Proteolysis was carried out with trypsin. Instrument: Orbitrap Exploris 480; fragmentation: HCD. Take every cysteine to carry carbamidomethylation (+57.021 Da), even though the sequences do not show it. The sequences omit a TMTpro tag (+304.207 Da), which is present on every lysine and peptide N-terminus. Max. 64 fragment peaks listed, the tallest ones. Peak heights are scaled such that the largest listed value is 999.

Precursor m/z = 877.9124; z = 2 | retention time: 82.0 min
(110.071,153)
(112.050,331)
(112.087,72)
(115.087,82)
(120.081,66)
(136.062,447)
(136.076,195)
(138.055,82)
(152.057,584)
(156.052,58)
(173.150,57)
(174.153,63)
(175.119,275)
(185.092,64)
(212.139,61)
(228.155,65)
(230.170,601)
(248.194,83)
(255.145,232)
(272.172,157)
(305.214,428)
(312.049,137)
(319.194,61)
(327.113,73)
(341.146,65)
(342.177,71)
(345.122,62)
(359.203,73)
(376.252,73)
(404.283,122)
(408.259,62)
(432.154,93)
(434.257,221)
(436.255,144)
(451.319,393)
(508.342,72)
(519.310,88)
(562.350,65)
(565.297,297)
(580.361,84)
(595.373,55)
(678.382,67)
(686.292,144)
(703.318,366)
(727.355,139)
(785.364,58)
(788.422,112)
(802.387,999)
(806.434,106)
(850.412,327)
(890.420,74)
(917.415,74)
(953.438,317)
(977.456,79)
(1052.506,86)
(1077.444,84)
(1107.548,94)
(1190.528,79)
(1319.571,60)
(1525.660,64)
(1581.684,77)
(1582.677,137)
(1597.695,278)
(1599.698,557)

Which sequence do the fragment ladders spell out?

A precursor at m/z 877.9124 with charge 2+ means a neutral mass of 1753.810 Da.

y ions: C-terminus first, starting mass water plus a proton (19.018):
y1 175.119: +156.101 = R
y2 272.172: +97.053 = P
y3 359.203: +87.031 = S
y? 703.318: +344.115 = residues not identified by this step
y? 802.387: +99.069 = V
y? 917.415: +115.028 = D
y? 1077.444: +160.029 = C(+57.02)
y? 1190.528: +113.084 = L/I
y? 1319.571: +129.043 = E
Spacing between the final y ion and MH+: 435.25 = M with the terminal +304.21

From the N-terminus, the b series, with one proton (1.007) as its origin:
b1 436.255: +435.248 = M with the terminal +304.21
b2 565.297: +129.042 = E
b3 678.382: +113.085 = L/I
b5 953.438: +275.056 = possibly C(+57.02) + D
b6 1052.506: +99.068 = V

These steps get as far as MELCDV[344.115 Da]SPR, leaving the gaps open. L is written for L/I.

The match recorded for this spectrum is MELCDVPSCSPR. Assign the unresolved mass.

- PSC[+57.0215]: calculated 344.115, observed 344.115
Calculated mass 1753.812 Da; observed 1753.810 Da.

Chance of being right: 99%
Identified fragments:
immonium R-NH3 112.087
y1 175.119
y2-NH3 255.145
y2 272.172
cleaved tag 305.214
int PSC-H2O 327.113
y3-NH3 342.177
int PSC 345.122
y3 359.203
a1 408.259
int PSCS 432.154
b1 436.255
b2 565.297
b3 678.382
y6-NH3 686.292
y6 703.318
y7-NH3 785.364
y7 802.387
y8 917.415
b5 953.438
b6 1052.506
y9 1077.444
y10 1190.528
y11 1319.571